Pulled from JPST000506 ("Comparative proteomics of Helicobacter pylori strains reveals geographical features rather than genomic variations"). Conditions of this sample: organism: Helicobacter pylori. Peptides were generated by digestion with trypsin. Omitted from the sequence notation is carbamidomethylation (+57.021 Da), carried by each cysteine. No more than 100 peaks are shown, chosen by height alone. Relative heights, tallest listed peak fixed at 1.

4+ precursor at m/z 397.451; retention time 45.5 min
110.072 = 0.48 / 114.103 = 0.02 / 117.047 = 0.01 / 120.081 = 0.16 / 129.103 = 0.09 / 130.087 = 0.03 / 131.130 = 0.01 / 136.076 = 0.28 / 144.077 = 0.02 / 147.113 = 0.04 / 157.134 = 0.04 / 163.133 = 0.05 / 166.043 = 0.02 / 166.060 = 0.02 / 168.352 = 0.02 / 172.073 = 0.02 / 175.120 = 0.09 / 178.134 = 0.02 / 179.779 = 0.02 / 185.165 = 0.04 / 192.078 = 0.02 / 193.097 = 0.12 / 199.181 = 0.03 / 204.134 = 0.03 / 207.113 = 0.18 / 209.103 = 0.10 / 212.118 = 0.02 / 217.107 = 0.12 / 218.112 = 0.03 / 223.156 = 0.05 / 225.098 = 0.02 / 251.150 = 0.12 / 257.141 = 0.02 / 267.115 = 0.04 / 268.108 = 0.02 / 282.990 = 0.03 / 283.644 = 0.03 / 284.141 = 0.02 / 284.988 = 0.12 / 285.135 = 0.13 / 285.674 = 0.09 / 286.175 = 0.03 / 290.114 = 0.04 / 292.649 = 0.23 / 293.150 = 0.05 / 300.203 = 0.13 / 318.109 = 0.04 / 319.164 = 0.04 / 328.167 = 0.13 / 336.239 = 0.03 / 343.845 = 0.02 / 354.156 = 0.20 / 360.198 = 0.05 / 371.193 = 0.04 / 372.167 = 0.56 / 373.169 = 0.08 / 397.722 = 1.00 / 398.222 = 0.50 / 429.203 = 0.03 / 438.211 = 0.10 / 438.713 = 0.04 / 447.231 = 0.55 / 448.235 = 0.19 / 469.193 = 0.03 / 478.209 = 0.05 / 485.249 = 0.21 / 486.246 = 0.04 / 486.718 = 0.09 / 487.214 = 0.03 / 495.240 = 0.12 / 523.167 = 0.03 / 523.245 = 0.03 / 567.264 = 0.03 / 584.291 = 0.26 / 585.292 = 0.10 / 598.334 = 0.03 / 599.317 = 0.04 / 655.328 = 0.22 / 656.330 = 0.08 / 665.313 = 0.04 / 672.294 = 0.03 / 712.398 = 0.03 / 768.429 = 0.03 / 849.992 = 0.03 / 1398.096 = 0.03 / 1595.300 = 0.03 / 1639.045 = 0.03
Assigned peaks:
| m/z | ion |
|---|---|
| 110.072 | Imm-H |
| 120.081 | Imm-F |
| 136.076 | Imm-Y |
| 144.077 | internal NG-CO |
| 172.073 | internal NG |
| 175.120 | y1 |
| 207.113 | a2 |
| 209.103 | internal AH |
| 223.156 | internal HI-CO |
| 225.098 | internal HS |
| 251.150 | internal HI |
| 257.141 | internal FH-CO |
| 283.644 | y5-H2O^2 |
| 285.135 | internal FH |
| 292.649 | y5^2 |
| 293.150 | y5^2 iso1 |
| 319.164 | y6-H2O^2 |
| 328.167 | y6^2 |
| 354.156 | b3-H2O |
| 360.198 | y3 |
| 372.167 | b3 |
| 373.169 | b3 iso1 |
| 398.222 | internal FHI |
| 429.203 | y8-H2O^2 |
| 438.211 | y8^2 |
| 438.713 | y8^2 iso1 |
| 447.231 | y4 |
| 448.235 | y4 iso1 |
| 485.249 | b4 |
| 486.718 | y9-NH3^2 |
| 567.264 | y5-NH3 |
| 584.291 | y5 |
| 585.292 | y5 iso1 |
| 598.334 | b5 |
| 599.317 | y11-H2O^2 |
| 655.328 | y6 |
| 656.330 | y6 iso1 |
Ranked matches:
  SFHIINGYAHSNAR	very high
Modifications: none
Calculated mass: 1585.7750 Da
Measured neutral mass: 1585.775 Da
Peptide ends: one end was not made by the enzyme
Residues the ladder does not order: S1-H3, G7-Y8, N12-A13